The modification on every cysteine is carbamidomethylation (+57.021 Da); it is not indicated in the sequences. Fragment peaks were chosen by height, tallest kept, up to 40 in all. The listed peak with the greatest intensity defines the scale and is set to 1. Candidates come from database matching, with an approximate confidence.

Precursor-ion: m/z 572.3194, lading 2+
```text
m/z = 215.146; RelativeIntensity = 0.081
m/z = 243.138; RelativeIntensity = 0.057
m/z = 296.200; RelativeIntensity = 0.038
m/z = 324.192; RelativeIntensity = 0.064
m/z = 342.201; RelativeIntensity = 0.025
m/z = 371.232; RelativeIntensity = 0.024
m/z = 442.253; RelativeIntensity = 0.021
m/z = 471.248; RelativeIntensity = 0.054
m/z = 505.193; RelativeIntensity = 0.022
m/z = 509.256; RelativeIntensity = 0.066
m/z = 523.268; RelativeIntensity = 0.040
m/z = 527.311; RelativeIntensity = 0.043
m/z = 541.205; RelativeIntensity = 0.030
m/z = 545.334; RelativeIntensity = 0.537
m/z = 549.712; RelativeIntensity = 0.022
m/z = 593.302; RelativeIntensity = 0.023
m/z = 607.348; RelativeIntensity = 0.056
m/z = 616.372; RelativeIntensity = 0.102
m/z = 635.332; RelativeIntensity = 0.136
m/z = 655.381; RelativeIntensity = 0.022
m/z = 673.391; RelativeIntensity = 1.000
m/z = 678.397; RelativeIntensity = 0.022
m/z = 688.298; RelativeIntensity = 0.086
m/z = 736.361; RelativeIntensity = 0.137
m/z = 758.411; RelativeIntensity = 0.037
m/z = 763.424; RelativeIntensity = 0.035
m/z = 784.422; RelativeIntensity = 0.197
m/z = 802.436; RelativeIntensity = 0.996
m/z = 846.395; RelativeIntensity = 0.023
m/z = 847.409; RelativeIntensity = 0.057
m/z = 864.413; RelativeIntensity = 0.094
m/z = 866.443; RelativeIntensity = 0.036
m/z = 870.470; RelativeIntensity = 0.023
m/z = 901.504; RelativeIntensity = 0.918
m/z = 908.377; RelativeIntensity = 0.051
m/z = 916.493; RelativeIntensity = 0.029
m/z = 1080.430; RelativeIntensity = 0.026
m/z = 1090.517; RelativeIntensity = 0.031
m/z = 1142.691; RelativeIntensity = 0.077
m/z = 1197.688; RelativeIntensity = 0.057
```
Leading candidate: ELVEGAPSTLK
Confidence: confident
Alternatives: nothing close
Modified residues: none
Matched intensity: 74%
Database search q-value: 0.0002
Precursor neutral mass: 1142.624 Da
Stretches of unproven order: E1-L2, P7-K11
Ion assignments: [(545.334, "y5"), (616.372, "y6"), (673.391, "y7"), (802.436, "y8"), (901.504, "y9"), (243.138, "b2"), (342.201, "b3"), (471.248, "b4"), (655.381, "y7-H2O"), (784.422, "y8-H2O"), (442.253, "y9-H2O++"), (324.192, "b3-H2O")]

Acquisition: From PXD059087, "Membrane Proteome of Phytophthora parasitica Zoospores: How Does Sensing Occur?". Source organism: Phytophthora nicotianae. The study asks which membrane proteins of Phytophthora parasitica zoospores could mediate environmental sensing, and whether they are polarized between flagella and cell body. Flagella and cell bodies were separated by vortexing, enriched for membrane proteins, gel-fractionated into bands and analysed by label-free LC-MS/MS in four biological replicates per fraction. The sample: material: zoospore flagella membrane fraction; time: zoospore stage; medium: V8 liquid medium, then 2% water agar for 7 days, zoospores released in water; extract: membrane-enriched (Mem-PER), SDS-PAGE gel band in-gel tryptic digest. Protein cleavage by trypsin. The experiment used timsTOF Pro as its mass spectrometer.